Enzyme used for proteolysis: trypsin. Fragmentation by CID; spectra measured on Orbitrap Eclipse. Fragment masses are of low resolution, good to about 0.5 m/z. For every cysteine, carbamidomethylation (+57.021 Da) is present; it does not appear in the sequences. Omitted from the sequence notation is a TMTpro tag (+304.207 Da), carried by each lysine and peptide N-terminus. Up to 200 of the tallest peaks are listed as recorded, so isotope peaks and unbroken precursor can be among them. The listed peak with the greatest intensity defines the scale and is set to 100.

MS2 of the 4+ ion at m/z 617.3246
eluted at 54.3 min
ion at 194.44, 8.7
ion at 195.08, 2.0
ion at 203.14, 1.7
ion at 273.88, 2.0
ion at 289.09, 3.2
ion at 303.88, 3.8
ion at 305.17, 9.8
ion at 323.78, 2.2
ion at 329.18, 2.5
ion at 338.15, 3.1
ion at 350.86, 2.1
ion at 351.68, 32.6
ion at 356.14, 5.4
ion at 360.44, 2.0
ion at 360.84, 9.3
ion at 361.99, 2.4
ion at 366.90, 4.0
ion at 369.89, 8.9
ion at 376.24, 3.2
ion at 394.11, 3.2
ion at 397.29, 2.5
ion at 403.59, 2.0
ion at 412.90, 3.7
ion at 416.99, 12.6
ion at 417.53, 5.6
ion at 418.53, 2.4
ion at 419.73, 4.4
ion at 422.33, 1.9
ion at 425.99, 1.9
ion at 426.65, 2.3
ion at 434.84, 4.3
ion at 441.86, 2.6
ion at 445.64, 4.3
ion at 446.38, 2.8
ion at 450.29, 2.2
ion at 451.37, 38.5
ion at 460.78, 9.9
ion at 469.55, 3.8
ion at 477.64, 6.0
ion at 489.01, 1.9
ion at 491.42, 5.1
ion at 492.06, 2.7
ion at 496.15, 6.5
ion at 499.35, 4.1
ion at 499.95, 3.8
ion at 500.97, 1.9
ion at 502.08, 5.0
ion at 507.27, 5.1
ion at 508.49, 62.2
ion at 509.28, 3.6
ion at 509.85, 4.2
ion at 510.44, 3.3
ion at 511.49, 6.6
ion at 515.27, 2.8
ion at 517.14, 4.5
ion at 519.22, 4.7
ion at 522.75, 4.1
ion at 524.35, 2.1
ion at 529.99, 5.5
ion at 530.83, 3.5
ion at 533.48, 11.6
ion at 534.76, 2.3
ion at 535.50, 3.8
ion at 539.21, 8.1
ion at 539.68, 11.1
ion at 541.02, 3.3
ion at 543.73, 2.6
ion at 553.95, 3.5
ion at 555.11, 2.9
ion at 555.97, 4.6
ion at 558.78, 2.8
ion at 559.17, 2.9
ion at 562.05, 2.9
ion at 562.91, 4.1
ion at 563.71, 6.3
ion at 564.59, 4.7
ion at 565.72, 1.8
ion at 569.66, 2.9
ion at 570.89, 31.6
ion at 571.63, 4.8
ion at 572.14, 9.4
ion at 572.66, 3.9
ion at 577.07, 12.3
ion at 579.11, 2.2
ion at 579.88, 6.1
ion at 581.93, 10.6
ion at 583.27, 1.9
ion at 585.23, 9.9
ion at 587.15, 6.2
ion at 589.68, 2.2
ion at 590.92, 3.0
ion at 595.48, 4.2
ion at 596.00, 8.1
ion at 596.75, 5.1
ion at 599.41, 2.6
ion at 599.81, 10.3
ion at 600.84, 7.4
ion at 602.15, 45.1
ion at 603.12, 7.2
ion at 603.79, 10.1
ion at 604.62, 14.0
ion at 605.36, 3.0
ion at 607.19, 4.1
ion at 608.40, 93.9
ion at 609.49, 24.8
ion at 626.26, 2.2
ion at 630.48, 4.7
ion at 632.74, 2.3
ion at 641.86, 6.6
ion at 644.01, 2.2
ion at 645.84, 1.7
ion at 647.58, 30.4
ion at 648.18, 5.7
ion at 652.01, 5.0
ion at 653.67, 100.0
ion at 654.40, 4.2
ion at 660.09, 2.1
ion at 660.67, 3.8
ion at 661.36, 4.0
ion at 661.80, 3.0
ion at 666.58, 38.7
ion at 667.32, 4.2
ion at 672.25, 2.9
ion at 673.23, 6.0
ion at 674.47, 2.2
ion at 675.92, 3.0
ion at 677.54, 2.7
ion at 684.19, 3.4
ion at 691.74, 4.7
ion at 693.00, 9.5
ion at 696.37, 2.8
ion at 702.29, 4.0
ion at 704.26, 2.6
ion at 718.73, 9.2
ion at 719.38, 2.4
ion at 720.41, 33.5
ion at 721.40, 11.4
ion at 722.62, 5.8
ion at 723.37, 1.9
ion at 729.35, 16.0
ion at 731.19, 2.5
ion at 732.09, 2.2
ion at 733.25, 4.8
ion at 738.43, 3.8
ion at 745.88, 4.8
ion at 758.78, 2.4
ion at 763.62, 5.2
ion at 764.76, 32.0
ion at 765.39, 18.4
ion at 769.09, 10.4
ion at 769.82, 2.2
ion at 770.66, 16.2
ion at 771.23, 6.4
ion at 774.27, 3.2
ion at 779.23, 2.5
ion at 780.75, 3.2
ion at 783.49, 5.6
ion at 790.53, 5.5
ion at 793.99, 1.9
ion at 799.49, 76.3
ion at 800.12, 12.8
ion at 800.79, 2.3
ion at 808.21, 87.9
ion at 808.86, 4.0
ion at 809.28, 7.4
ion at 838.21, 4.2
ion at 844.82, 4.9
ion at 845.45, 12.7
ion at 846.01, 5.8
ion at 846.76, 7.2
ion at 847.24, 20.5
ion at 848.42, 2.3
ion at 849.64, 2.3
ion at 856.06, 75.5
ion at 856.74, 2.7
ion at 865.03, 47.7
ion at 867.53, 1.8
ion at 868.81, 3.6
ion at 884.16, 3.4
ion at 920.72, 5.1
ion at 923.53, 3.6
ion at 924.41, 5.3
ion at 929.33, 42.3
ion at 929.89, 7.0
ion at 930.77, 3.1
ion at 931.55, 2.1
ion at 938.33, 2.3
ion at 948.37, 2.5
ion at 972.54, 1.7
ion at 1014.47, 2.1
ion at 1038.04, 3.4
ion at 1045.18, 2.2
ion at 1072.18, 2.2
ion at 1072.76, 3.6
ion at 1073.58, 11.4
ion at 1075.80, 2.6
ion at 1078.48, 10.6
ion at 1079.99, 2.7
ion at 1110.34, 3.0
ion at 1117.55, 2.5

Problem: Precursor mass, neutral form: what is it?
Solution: With 1.00728 as the proton mass, (m/z − 1.00728) × 4 = 2465.269 Da.

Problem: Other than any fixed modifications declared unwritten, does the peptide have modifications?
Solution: No modifications to list.

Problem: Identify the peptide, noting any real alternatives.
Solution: {"APEPNNHTEYASIETGK": "confident, 99%"}

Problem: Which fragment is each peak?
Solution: 808.21 b12^2, 799.49 b12-H2O^2, 856.06 b13-H2O^2, 508.49 y2, 865.03 b13^2, 929.33 b14^2, 451.37 y1, 720.41 b10-H2O^2 or y4-H2O, 764.76 b11^2, 647.58 b9^2, 770.66 y11^2, 729.35 b10^2, 305.17 y3^2, 693.00 y10-H2O^2, 369.89 y4^2